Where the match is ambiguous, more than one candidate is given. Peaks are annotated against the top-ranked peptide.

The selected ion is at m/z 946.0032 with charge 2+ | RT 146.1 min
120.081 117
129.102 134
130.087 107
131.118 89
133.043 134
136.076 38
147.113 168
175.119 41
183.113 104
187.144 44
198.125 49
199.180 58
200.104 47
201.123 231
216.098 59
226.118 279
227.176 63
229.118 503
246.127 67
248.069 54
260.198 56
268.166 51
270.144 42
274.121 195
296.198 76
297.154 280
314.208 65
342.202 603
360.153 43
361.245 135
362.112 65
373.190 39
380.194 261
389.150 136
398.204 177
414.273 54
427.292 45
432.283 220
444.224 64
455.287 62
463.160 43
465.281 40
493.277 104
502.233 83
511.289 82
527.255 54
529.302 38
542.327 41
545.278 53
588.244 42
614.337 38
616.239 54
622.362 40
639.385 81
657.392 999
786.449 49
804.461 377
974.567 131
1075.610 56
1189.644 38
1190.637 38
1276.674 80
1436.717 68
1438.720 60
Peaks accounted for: y(1) at 147.11, y(2) at 260.20, y(3) at 361.25, y(4) at 432.28, y(6) at 657.39, y(7) at 804.46, y(9) at 974.57, y(10) at 1075.61, y(11) at 1189.64, y(13) at 1436.72, b(2) at 229.12, b(3) at 342.20, b(4) at 455.29, y(1)-H2O at 129.10, y(1)-NH3 at 130.09, y(4)-H2O at 414.27, y(5)-H2O at 542.33, y(6)-H2O at 639.39, y(7)-H2O at 786.45, y(10)-H2O^2 at 529.30, a(2) at 201.12, a(3) at 314.21, a(4) at 427.29, internal-PQ-CO at 198.13, internal-IL-CO at 199.18, internal-QA at 200.10, internal-NT at 216.10, internal-PQ at 226.12, internal-IL at 227.18, internal-LC[Carbamidomethyl]-CO at 246.13, internal-C[Carbamidomethyl]S at 248.07, internal-LC[Carbamidomethyl] at 274.12, internal-PQA at 297.15, internal-SNTG at 360.15, internal-C[Carbamidomethyl]SN at 362.11, internal-PQAT at 398.20, internal-FPQA at 444.22, internal-C[Carbamidomethyl]SNT at 463.16, internal-DILC[Carbamidomethyl] at 502.23, internal-PQATI at 511.29, immonium F at 120.08, immonium C(cam) at 133.04, y(11) isotope at 1190.64
Top hit: LDILC[Carbamidomethyl]SNTGIFPQATIK 99%
PTMs: carbamidomethylation on C5
Molecular formula: C84H139N21O26S
Mass error: -0.1 ppm
Matched intensity: 81%
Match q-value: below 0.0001
Residues whose order the peaks leave open: L1-D2, C5-S6, G9-I10, P12-Q13

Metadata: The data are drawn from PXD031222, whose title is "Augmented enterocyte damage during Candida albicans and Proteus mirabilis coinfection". Organisms in this study: Candida albicans and Proteus mirabilis HI4320. The study asks why coinfection of enterocytes with Candida albicans and Proteus mirabilis causes more host cell damage than either microbe alone. For proteomics, P. mirabilis was grown in plain cell culture medium (KBM) or in Candida-conditioned KBM (CCM) for 5 h. Bacterial pellets (proteome) and supernatants (secretome) were analysed to compare hemolysin HpmA abundance. Conditions of this sample: strain: HI4320; medium: KBM cell culture medium; treatment: none (unconditioned medium); time: 5 h. Enzymatic digestion was performed using trypsin. MS instrument: Q Exactive HF.